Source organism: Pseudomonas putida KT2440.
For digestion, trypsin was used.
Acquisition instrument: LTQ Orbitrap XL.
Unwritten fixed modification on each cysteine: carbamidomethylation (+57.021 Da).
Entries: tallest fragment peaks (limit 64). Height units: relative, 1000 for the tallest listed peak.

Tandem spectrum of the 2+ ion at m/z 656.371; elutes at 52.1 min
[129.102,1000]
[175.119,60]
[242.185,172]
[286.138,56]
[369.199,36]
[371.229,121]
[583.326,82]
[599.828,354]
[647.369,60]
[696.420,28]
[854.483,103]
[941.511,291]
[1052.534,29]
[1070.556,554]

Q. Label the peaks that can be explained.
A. 175.119 -> y1 +R, 369.199 -> y3 +GH, 583.326 -> y5 +TL, 696.420 -> y6 +I, 854.483 -> y8 +GT, 941.511 -> y9 +S, 1070.556 -> y10 +E, 599.828 -> y11++ +K, 242.185 -> b2 +IK, 371.229 -> b3 +E, 647.369 -> parent-H2O++

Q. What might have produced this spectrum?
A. IKESGTITLGHR (0.99)

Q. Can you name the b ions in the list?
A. b2 and b3.

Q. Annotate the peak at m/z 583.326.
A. m/z 583.326 corresponds to y5, i.e. the last 5 residues (TLGHR), charge 1+.